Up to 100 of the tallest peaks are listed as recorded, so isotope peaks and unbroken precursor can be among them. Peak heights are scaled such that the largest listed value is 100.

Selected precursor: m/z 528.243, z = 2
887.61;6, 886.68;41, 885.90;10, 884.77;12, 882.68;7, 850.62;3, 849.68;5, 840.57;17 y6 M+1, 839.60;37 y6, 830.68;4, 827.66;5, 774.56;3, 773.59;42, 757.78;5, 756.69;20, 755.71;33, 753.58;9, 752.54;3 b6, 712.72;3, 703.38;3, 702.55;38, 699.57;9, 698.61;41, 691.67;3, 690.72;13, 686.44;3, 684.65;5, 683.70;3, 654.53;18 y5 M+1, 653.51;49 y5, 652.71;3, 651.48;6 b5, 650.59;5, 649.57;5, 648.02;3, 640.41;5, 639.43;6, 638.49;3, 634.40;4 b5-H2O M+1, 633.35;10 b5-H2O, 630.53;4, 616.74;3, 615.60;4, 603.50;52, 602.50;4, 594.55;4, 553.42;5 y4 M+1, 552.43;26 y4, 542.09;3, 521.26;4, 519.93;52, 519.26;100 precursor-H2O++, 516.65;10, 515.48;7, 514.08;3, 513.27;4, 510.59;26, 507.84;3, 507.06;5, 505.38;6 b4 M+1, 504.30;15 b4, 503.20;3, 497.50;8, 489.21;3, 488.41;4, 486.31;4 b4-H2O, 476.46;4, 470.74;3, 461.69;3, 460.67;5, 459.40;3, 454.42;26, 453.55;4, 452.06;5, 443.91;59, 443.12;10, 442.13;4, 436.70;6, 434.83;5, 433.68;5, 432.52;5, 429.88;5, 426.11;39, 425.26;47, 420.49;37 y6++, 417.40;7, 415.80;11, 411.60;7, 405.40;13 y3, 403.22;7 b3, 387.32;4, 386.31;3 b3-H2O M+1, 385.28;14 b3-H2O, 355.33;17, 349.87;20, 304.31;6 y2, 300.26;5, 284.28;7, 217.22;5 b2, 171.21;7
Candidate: DTWTFTER
ID confidence: 0.99
Modifications: none; Chemical formula: C47H66N12O16; Theoretical neutral mass: 1054.4720 Da; Explained intensity: 30%; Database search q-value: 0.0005; Organism: Selaginella moellendorffii; Observed mass: 1054.471 Da; Residues the ladder does not order: D1-T2, E7-R8

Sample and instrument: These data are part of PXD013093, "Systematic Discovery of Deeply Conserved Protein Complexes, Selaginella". The material is from Selaginella moellendorffii. Sample details: run type: fraction series; material: green tissue; extract: native protein extract, size exclusion chromatography; fraction: SEC fraction 23. For digestion, trypsin was used. Source instrument: Orbitrap Fusion Lumos. Fragments were measured at unit resolution, so match them within 0.5 m/z.